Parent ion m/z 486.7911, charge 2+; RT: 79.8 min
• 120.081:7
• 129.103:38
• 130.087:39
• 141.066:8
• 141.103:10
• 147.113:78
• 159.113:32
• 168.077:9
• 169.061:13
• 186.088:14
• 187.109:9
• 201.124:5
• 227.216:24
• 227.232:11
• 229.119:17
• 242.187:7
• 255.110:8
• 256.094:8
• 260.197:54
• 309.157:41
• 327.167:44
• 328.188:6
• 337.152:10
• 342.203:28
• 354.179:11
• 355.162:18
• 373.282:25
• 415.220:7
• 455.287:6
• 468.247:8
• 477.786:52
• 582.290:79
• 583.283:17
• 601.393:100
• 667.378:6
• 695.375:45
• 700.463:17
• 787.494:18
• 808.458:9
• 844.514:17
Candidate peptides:
  QGSVLDILK 0.99
Modified residues: none; Error: +2.6 ppm; Explained intensity: 81%; From protein: Nuclear pore complex protein Nup153 (nup153, A0A0R4IVZ0); Observed mass: 971.568 Da
Peak assignments: 129.103 y1-H2O | 130.087 y1-NH3 | 147.113 y1 | 159.113 int SV-CO | 168.077 b2-H2O | 169.061 b2-NH3 | 186.088 b2 | 187.109 int SV | 201.124 int LD-CO | 229.119 int LD | 242.187 y2-H2O | 255.110 b3-H2O | 256.094 b3-NH3 | 260.197 y2 | 328.188 int VLD | 342.203 int LDI | 354.179 b4-H2O | 355.162 b4-NH3 | 373.282 y3 | 415.220 int SVLD | 455.287 int LDIL | 468.247 b5-NH3 | 477.786 prec-H2O^2 | 582.290 b6-H2O | 601.393 y5 | 695.375 b7-H2O | 700.463 y6 | 787.494 y7 | 808.458 b8-H2O | 844.514 y8

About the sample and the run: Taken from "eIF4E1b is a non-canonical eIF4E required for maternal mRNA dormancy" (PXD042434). Taxonomy: Danio rerio. The digest was prepared with trypsin. Spectra were acquired by HCD fragmentation.